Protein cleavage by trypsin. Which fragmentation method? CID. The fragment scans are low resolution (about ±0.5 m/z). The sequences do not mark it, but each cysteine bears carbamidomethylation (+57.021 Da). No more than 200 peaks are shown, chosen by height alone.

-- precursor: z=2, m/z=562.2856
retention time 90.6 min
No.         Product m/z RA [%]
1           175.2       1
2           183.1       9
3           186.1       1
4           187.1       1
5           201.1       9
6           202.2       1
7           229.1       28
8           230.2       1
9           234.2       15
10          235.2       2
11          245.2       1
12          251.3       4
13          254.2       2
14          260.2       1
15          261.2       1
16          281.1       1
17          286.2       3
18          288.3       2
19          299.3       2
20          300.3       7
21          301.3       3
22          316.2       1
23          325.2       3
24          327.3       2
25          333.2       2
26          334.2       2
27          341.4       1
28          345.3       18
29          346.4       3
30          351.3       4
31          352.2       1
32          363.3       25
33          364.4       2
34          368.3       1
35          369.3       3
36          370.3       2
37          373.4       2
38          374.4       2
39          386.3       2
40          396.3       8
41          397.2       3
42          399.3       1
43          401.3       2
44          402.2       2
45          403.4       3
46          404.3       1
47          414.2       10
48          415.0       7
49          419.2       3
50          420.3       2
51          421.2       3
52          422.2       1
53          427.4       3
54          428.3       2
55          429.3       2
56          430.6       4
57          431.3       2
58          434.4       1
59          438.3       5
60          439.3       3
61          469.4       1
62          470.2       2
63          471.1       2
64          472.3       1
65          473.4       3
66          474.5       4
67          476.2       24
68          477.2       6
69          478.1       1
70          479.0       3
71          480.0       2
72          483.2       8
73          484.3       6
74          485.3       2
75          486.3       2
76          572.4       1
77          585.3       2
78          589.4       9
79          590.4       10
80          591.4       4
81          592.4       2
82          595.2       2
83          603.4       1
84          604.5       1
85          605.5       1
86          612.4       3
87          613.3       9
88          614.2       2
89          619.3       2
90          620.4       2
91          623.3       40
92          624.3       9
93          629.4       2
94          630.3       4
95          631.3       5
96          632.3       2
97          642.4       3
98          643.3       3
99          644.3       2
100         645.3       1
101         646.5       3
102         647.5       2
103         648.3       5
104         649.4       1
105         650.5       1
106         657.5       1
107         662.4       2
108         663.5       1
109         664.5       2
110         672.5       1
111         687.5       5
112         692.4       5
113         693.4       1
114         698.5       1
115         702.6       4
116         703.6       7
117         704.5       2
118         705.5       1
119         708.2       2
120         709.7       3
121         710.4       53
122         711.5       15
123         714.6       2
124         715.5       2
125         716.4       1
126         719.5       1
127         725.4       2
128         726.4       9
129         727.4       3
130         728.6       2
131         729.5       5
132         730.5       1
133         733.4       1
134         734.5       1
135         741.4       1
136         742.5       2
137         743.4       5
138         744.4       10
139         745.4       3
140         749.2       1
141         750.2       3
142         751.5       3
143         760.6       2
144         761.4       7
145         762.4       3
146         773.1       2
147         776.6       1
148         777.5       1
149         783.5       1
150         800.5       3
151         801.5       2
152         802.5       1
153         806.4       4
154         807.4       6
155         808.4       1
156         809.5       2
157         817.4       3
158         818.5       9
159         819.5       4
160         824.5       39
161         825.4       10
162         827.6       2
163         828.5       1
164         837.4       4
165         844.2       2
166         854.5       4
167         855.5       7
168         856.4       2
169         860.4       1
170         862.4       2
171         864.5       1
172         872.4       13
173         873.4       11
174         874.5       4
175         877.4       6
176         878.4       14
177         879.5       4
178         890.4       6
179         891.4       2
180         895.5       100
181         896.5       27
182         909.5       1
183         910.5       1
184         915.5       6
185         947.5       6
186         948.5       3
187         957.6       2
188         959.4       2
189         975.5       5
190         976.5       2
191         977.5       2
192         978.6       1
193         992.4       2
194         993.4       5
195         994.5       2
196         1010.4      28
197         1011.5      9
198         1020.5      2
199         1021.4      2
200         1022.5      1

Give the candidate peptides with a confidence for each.
LDANSFIESK - 0.99

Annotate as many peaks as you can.
201.1 = a2, 229.1 = b2, 234.2 = y2, 300.3 = b3, 345.3 = y3-H2O, 363.3 = y3, 364.4 = y3 13C, 396.3 = b4-H2O, 414.2 = b4, 476.2 = y4, 477.2 = y4 13C, 483.2 = b5-H2O, 623.3 = y5, 624.3 = y5 13C, 630.3 = b6-H2O, 631.3 = b6-NH3, 632.3 = b6-NH3 13C, 648.3 = b6, 649.4 = b6 13C, 692.4 = y6-H2O, 693.4 = y6-H2O 13C, 710.4 = y6, 711.5 = y6 13C, 743.4 = b7-H2O, 744.4 = b7-NH3, 745.4 = b7-NH3 13C, 761.4 = b7, 762.4 = b7 13C, 806.4 = y7-H2O, 807.4 = y7-NH3, 808.4 = y7-NH3 13C, 824.5 = y7, 825.4 = y7 13C, 872.4 = b8-H2O, 877.4 = y8-H2O, 878.4 = y8-NH3, 879.5 = y8-NH3 13C, 890.4 = b8, 891.4 = b8 13C, 895.5 = y8, 896.5 = y8 13C, 992.4 = y9-H2O, 993.4 = y9-NH3, 994.5 = y9-NH3 13C, 1010.4 = y9, 1011.5 = y9 13C